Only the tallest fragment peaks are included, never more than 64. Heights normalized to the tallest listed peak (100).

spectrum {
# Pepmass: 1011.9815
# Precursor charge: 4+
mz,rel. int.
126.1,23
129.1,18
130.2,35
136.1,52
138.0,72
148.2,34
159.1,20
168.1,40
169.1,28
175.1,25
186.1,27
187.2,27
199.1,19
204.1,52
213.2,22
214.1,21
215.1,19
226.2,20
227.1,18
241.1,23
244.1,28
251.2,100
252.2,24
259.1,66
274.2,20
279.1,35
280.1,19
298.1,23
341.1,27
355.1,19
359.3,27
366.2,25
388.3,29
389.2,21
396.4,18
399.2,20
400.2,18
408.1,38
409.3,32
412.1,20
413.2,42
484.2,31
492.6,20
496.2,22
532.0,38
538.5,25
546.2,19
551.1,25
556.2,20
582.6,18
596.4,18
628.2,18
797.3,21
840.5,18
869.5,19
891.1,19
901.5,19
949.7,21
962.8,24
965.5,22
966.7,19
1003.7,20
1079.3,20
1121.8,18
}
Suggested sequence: unknown
Neutral mass: 4043.897 Da

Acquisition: The sample was taken from Mus musculus. The instrument used was Orbitrap Fusion Lumos. Fragment m/z values are accurate only to about 0.5.